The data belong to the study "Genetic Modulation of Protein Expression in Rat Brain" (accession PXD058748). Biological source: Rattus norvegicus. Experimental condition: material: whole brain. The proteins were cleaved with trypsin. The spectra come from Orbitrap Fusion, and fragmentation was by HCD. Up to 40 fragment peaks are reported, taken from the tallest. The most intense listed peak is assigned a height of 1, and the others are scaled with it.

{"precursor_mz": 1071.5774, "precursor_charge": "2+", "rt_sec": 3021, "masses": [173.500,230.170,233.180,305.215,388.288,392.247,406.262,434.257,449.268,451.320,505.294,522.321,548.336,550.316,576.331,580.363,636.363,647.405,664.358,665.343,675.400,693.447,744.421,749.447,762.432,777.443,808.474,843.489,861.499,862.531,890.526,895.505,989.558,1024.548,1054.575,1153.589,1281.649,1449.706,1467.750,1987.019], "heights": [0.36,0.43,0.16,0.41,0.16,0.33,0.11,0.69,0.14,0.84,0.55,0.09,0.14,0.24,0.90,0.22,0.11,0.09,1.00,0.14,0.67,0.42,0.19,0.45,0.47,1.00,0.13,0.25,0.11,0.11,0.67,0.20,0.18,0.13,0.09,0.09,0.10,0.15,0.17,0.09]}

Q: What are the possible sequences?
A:
* (+304.21)-EAAVSVQEESDLEK(+304.21): 0.99

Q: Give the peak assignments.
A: 576.331: b3, 451.320: y1, 434.257: b1, 675.400: b4, 505.294: b2, 762.432: b5, 693.447: y3, 305.215: cleaved tag, 843.489: b6-H2O, 580.363: y2, 895.505: y5, 744.421: b5-H2O, 989.558: b7, 1467.750: y10, 1449.706: b11, 548.336: a3, 808.474: y4, 1024.548: y6, 861.499: b6, 406.262: a1, 1281.649: y8, 647.405: a4, 1153.589: y7

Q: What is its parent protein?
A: Cytoplasmic dynein 1 intermediate chain 2 (Dync1i2, Q62871), residues 42 to 55.

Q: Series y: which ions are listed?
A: y1, y2, y3, y4, y5, y6, y7, y8 and y10.

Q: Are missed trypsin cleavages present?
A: No, none.

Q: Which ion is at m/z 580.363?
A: m/z 580.363: y2, the last 2 residues (EK), charge 1+.